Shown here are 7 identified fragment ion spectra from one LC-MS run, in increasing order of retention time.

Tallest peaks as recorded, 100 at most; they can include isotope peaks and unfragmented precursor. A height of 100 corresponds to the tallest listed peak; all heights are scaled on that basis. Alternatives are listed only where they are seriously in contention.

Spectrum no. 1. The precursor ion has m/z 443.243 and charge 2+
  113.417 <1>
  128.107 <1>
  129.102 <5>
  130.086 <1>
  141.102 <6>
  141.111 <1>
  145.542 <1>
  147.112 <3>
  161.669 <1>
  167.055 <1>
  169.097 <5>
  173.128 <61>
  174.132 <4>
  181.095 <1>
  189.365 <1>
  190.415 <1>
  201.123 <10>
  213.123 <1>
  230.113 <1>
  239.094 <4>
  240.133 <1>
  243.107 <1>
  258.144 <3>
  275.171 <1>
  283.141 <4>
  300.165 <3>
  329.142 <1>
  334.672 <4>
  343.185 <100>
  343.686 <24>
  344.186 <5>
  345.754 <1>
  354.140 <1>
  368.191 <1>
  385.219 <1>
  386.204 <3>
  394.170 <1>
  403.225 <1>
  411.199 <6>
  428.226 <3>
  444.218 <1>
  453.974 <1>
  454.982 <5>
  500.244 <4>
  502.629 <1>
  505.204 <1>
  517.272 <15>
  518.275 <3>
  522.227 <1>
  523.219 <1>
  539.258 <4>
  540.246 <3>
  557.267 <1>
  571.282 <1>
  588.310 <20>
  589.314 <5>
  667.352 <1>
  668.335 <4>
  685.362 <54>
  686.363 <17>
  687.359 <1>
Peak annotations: 343.185 [y6(2+)] | 173.128 [a2] | 685.362 [y6] | 343.686 [y6(2+)+i] | 588.310 [y5] | 686.363 [y6+i] | 517.272 [y4] | 201.123 [b2] | 411.199 [internal PANQ] | 141.102 [internal PA-CO] | 129.102 [y1-H2O] | 589.314 [y5+i] | 169.097 [internal PA] | 344.186 [y6(2+)+2i] | 334.672 [y6-NH3(2+)] | 283.141 [internal PAN] | 539.258 [internal PANQQ] | 500.244 [y4-NH3] | 668.335 [y6-NH3] | 174.132 [a2+i] | 518.275 [y4+i] | 386.204 [y3-NH3] | 258.144 [y2-NH3] | 147.112 [y1] | 571.282 [y5-NH3] | 275.171 [y2] | 385.219 [y3-H2O] | 403.225 [y3] | 243.107 [internal NQ] | 130.086 [y1-NH3]
Hits: {"SLPANQQK": "confident"}
Bond coverage: 6 of 7
Protein's organism: Homo sapiens
Order not shown by the fragments: S1-L2

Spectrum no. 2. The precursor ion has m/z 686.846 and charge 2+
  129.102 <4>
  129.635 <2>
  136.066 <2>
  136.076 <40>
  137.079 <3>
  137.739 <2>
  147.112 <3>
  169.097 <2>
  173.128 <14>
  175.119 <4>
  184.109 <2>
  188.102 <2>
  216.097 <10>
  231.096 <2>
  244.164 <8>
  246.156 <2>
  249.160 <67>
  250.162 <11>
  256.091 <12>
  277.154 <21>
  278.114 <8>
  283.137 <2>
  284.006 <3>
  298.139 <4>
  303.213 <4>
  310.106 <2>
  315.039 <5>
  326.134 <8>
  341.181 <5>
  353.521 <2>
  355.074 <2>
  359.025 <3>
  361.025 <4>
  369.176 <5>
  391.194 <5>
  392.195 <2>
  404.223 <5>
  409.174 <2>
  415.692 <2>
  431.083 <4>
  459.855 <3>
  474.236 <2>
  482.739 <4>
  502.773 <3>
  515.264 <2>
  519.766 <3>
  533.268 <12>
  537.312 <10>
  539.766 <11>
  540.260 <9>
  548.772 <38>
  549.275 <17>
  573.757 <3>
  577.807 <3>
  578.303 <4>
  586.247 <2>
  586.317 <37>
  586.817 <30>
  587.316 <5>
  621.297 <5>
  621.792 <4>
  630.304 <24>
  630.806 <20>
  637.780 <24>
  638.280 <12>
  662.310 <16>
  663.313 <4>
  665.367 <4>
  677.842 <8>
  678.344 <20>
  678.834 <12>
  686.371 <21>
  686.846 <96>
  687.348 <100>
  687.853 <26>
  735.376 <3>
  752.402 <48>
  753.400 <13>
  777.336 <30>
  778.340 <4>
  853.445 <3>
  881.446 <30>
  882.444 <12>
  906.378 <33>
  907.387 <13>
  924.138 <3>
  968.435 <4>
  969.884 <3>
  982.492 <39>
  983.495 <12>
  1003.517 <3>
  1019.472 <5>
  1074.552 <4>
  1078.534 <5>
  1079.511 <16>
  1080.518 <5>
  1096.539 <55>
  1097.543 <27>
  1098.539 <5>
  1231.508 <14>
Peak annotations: 687.348 [p(2+)+i] | 686.846 [p(2+)] | 249.160 [a2] | 1096.539 [y9] | 752.402 [y6] | 136.076 [imm(Y)] | 982.492 [y8] | 548.772 [y9(2+)] | 906.378 [b8-NH3] | 881.446 [y7] | 1097.543 [y9+i] | 687.853 [p(2+)+2i] | 630.304 [y10(2+)] | 277.154 [b2] | 630.806 [y10(2+)+i] | 549.275 [y9(2+)+i] | 1079.511 [y9-NH3] | 907.387 [b8-NH3+i] | 753.400 [y6+i] | 983.495 [y8+i] | 882.444 [y7+i] | 539.766 [y9-H2O(2+)] | 250.162 [a2+i] | 537.312 [y4] | 216.097 [internal NT] | 540.260 [y9-NH3(2+)] | 677.842 [p-H2O(2+)] | 278.114 [internal YN] | 1098.539 [y9+2i] | 391.194 [b3] | 1078.534 [y9-H2O] | 1080.518 [y9-NH3+i] | 129.102 [y1-H2O] | 303.213 [y2] | 482.739 [y8-H2O(2+)] | 665.367 [y5] | 147.112 [y1] | 735.376 [y6-NH3] | 137.079 [imm(Y)+i] | 474.236 [b4-H2O] | 188.102 [internal NT-CO] | 231.096 [internal TE] | 392.195 [b3+i]
Hits: {"LYNTESQSFRK": "confident"}
Bond coverage: 9 of 10
Protein's organism: Homo sapiens
Order not shown by the fragments: S8-F9

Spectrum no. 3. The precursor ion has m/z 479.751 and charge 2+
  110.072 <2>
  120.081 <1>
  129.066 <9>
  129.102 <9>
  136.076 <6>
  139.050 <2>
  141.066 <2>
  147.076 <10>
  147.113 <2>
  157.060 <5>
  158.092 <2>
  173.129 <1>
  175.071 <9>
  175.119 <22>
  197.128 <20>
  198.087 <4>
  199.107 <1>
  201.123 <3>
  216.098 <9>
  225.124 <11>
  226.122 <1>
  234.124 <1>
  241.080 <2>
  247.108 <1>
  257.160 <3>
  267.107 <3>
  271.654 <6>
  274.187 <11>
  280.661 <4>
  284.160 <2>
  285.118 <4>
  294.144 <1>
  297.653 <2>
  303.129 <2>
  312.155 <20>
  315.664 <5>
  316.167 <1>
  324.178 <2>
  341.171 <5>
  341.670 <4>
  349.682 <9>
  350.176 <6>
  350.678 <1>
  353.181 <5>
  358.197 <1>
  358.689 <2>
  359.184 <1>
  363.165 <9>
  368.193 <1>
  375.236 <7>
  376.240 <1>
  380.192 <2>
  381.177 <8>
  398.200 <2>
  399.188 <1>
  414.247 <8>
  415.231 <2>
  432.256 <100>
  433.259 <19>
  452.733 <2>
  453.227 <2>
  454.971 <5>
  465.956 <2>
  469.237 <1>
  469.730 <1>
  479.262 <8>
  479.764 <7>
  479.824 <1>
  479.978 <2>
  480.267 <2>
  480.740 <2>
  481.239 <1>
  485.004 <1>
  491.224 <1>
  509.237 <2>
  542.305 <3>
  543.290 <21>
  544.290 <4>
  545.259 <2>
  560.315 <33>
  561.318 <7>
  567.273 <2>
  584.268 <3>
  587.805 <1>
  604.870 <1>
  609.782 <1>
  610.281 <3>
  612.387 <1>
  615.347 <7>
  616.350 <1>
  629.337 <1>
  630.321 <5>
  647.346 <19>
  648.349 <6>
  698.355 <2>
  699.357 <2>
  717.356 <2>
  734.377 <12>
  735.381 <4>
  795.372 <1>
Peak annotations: 432.256 [y4] | 560.315 [y5] | 175.119 [y1] | 543.290 [y5-NH3] | 312.155 [b3] | 197.128 [a2] | 433.259 [y4+i] | 647.346 [y6] | 734.377 [y7] | 225.124 [b2] | 274.187 [y2] | 147.076 [internal SS-CO] | 175.071 [internal SS] | 216.098 [internal SQ] | 414.247 [y4-H2O] | 381.177 [b4-H2O] | 375.236 [y3] | 561.318 [y5+i] | 648.349 [y6+i] | 271.654 [y5-H2O(2+)] | 630.321 [y6-NH3] | 315.664 [y6-NH3(2+)] | 157.060 [internal SS-H2O] | 198.087 [internal SQ-H2O] | 544.290 [y5-NH3+i] | 735.381 [y7+i] | 280.661 [y5(2+)] | 285.118 [internal SSQ-H2O] | 542.305 [y5-H2O] | 257.160 [y2-NH3] | 584.268 [b6] | 201.123 [internal LS] | 717.356 [y7-NH3] | 509.237 [b5-H2O] | 303.129 [internal SSQ] | 358.689 [y7-H2O(2+)] | 415.231 [y4-NH3] | 284.160 [a3] | 324.178 [y6(2+)] | 158.092 [y1-NH3] | 173.129 [internal LS-CO] | 376.240 [y3+i] | 316.167 [y6-NH3(2+)+i] | 399.188 [b4] | 629.337 [y6-H2O] | 359.184 [y7-NH3(2+)] | 294.144 [b3-H2O]
Hits: {"(-17.03)-QLSSQGTVR": "confident"}
Bond coverage: 7 of 8
Protein's organism: Homo sapiens
Order not shown by the fragments: Q1-L2

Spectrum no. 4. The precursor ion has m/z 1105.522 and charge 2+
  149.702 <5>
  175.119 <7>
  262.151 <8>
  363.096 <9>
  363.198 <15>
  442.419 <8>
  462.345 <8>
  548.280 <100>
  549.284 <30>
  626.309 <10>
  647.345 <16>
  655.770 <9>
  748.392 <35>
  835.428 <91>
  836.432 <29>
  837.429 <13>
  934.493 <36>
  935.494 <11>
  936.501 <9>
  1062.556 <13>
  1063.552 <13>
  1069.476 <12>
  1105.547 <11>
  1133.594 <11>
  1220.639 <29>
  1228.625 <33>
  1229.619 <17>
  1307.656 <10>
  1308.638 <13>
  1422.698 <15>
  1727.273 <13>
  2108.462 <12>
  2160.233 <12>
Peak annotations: 548.280 [y5] | 835.428 [y8] | 934.493 [y9] | 748.392 [y7] | 549.284 [y5+i] | 1220.639 [y12] | 836.432 [y8+i] | 647.345 [y6] | 363.198 [y3] | 837.429 [y8+2i] | 1062.556 [y10] | 1063.552 [y10+i] | 935.494 [y9+i] | 1133.594 [y11] | 1307.656 [y13] | 936.501 [y9+2i] | 262.151 [y2] | 175.119 [y1]
Hits: {"GALETDNSNSSAQVSTVGQTSR with an M+1 precursor": "probable"}
Bond coverage: 12 of 21
Protein's organism: Homo sapiens
Order not shown by the fragments: G1-N9, G18-Q19

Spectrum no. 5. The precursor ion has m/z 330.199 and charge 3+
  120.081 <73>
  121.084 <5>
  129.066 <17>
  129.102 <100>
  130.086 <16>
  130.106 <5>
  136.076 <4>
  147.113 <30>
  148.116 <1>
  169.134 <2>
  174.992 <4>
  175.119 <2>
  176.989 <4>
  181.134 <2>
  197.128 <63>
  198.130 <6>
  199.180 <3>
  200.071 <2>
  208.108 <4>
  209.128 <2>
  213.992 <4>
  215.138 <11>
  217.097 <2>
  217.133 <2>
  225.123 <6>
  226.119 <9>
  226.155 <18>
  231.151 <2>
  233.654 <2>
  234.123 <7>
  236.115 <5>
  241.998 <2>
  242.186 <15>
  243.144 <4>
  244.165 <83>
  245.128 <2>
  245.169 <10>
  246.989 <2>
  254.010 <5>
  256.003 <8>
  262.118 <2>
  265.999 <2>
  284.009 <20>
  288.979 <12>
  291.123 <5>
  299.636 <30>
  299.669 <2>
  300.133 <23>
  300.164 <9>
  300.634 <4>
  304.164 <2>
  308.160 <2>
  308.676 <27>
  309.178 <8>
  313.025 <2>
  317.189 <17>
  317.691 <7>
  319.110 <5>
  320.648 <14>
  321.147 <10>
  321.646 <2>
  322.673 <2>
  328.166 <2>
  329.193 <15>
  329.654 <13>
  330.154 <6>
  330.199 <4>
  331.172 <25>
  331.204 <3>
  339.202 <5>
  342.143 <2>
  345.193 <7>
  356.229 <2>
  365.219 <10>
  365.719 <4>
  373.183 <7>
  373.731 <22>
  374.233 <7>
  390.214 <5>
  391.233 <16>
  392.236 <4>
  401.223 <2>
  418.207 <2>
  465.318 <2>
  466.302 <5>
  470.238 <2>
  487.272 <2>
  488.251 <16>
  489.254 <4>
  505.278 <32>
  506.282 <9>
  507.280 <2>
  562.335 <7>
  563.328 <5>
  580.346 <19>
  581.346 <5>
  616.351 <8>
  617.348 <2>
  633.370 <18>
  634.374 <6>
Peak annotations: 129.102 [y1-H2O] | 244.165 [y2] | 120.081 [imm(F)] | 505.278 [y4] | 147.113 [y1] | 308.676 [y5-NH3(2+)] | 373.731 [y6(2+)] | 580.346 [b5-H2O] | 633.370 [y5] | 226.155 [y2-H2O] | 317.189 [y5(2+)] | 130.086 [y1-NH3] | 488.251 [y4-NH3] | 391.233 [y3] | 242.186 [internal LK] | 215.138 [a2] | 365.219 [y6-NH3(2+)] | 245.169 [y2+i] | 506.282 [y4+i] | 309.178 [y5-NH3(2+)+i] | 616.351 [y5-NH3] | 317.691 [y5(2+)+i] | 374.233 [y6(2+)+i] | 234.123 [internal NF-CO] | 634.374 [y5+i] | 225.123 [b2-H2O] | 121.084 [imm(F)+i] | 581.346 [b5-H2O+i] | 130.106 [y1-H2O+i] | 466.302 [b4-H2O] | 390.214 [internal KNF] | 392.236 [y3+i] | 489.254 [y4-NH3+i] | 330.199 [p(3+)] | 243.144 [internal KN] | 365.719 [y6-NH3(2+)+i] | 262.118 [internal NF] | 356.229 [internal LKN] | 233.654 [b4-H2O(2+)] | 217.133 [internal FP-CO] | 245.128 [internal FP] | 148.116 [y1+i]
Hits: {"EILKNFPK": "confident"}
Bond coverage: 6 of 7
Protein's organism: Homo sapiens
Order not shown by the fragments: E1-I2

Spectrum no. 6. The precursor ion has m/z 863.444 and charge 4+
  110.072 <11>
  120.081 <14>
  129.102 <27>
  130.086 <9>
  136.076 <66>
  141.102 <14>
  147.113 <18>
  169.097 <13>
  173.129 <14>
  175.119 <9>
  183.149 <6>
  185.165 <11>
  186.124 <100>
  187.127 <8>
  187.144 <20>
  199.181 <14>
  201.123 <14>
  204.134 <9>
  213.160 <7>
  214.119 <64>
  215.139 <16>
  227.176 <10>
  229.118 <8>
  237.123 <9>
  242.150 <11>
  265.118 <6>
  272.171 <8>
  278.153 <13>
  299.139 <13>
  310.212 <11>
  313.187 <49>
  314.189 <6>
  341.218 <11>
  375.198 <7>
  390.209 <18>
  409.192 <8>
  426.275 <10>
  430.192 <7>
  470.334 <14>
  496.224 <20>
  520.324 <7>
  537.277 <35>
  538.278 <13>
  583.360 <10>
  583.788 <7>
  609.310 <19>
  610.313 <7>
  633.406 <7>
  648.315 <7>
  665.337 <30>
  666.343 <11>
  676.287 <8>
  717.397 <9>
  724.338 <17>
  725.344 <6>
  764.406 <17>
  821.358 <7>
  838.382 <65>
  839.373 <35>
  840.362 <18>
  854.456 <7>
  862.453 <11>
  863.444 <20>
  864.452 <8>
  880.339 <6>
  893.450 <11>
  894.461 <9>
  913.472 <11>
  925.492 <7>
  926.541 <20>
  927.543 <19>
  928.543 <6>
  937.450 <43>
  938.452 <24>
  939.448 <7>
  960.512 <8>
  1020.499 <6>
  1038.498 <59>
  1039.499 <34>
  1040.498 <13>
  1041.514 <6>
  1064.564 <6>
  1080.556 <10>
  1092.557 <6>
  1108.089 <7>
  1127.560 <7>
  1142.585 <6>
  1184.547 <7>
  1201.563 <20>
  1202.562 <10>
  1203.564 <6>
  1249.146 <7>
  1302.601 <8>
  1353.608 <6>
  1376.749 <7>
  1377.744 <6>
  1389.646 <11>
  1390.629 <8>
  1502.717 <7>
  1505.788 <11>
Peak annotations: 186.124 [a2] | 136.076 [imm(Y)] | 838.382 [y7] | 214.119 [b2] | 1038.498 [y9] | 313.187 [b3] | 937.450 [y8] | 1039.499 [y9+i] | 129.102 [y1-H2O] | 938.452 [y8+i] | 1201.563 [y10] | 496.224 [y4] | 863.444 [p(4+)] | 609.310 [y5] | 147.113 [y1] | 724.338 [y6] | 173.129 [internal LS-CO] | 120.081 [imm(F)] | 201.123 [internal LS] | 278.153 [y2] | 1040.498 [y9+2i] | 185.165 [internal VL-CO] | 1389.646 [y12] | 341.218 [internal VLQ] | 1505.788 [b13] | 242.150 [internal LQ] | 1202.562 [y10+i] | 426.275 [b4] | 237.123 [internal TY-CO] | 130.086 [y1-NH3] | 717.397 [b6] | 1302.601 [y11] | 409.192 [y3] | 229.118 [internal VE] | 187.127 [a2+i] | 213.160 [internal VL] | 821.358 [y7-NH3] | 939.448 [y8+2i] | 430.192 [internal TVND] | 1376.749 [b12] | 1502.717 [y13] | 925.492 [b16(2+)] | 1184.547 [y10-NH3] | 610.313 [y5+i] | 1203.564 [y10+2i] | 1020.499 [y9-H2O] | 265.118 [internal TY] | 1377.744 [b12+i] | 725.344 [y6+i] | 314.189 [b3+i]
Hits: {"NVVLQYGFKVEVEKESVLSTYTVNDLSMMK": "confident"}
Bond coverage: 20 of 29
Protein's organism: Homo sapiens
Order not shown by the fragments: N1-V2, Q5-Y6, G7-V12, K14-S16

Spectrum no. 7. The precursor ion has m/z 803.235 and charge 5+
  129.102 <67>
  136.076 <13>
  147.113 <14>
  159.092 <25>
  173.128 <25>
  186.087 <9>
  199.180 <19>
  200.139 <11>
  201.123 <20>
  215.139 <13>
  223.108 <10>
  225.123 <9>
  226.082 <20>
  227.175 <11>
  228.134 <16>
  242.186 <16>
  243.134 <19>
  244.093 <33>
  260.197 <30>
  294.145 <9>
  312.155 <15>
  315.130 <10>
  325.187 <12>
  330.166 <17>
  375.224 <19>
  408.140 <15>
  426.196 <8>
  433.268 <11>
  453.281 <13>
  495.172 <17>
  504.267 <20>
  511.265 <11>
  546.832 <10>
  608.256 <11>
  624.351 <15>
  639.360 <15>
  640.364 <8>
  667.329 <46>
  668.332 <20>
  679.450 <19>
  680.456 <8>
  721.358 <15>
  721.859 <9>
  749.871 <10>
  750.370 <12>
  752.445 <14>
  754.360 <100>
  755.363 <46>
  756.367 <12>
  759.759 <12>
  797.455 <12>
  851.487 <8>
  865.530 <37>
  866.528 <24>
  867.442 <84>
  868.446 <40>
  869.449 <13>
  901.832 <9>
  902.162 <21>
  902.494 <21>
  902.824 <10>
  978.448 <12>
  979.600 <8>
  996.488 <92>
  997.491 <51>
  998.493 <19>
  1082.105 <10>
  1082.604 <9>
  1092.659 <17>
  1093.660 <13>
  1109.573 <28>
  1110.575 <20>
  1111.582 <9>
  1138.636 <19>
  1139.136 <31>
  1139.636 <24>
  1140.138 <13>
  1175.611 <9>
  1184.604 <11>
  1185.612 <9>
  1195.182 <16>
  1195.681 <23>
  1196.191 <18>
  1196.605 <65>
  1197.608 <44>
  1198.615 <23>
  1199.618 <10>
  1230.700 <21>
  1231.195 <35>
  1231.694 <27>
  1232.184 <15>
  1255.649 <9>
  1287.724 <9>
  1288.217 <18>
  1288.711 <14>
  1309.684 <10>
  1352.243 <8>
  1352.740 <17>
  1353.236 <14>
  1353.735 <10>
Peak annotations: 754.360 [y6] | 996.488 [y8] | 867.442 [y7] | 129.102 [y1-H2O] | 1196.605 [y10] | 997.491 [y8+i] | 667.329 [y5] | 755.363 [y6+i] | 1197.608 [y10+i] | 868.446 [y7+i] | 865.530 [b8] | 1231.195 [b22(2+)+i] | 244.093 [internal EN] | 1139.136 [b20(2+)+i] | 260.197 [y2] | 1109.573 [y9] | 1231.694 [b22(2+)+2i] | 173.128 [internal LS-CO] | 159.092 [imm(W)] | 866.528 [b8+i] | 1139.636 [b20(2+)+2i] | 1195.681 [b21(2+)+i] | 1198.615 [y10+2i] | 902.162 [b24(3+)+i] | 1230.700 [b22(2+)] | 902.494 [b24(3+)+2i] | 504.267 [y4] | 201.123 [internal LS] | 1110.575 [y9+i] | 226.082 [internal EN-H2O] | 668.332 [y5+i] | 1138.636 [b20(2+)] | 375.224 [y3] | 199.180 [a2] | 243.134 [internal EL] | 998.493 [y8+2i] | 679.450 [b7] | 1288.217 [b23(2+)+i] | 1196.191 [b21(2+)+2i] | 1352.740 [b24(2+)+i] | 330.166 [internal ELS] | 495.172 [internal SYED] | 1092.659 [b10] | 1195.182 [b21(2+)] | 228.134 [internal IN] | 242.186 [y2-H2O] | 624.351 [internal PLLYH] | 408.140 [internal YED] | 312.155 [internal ELS-H2O] | 147.113 [y1] | 1288.711 [b23(2+)+2i] | 1353.236 [b24(2+)+2i] | 1093.660 [b10+i] | 869.449 [y7+2i] | 136.076 [imm(Y)] | 215.139 [internal EL-CO] | 1140.138 [b20(2+)+3i] | 756.367 [y6+2i] | 325.187 [internal PGGI] | 511.265 [internal PGGIW] | 200.139 [internal IN-CO] | 227.175 [b2] | 433.268 [b8(2+)] | 902.824 [b24(3+)+3i] | 1309.684 [y11] | 315.130 [internal ANE] | 1353.735 [b24(2+)+3i] | 546.832 [b10(2+)] | 1199.618 [y10+3i] | 1111.582 [y9+2i] | 901.832 [b24(3+)] | 1287.724 [b23(2+)] | 225.123 [internal EL-H2O] | 186.087 [internal AN] | 680.456 [b7+i] | 1352.243 [b24(2+)]
Hits: {"ILKPGGIWINLGPLLYHFENLANELSIELSYEDIK": "confident"}
Bond coverage: 19 of 34
Protein's organism: Homo sapiens
Order not shown by the fragments: K3-I7, I9-N10, L11-N20

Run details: The sample was sourced from Homo sapiens. Enzymatic digestion was performed using trypsin. Fragmentation technique: HCD.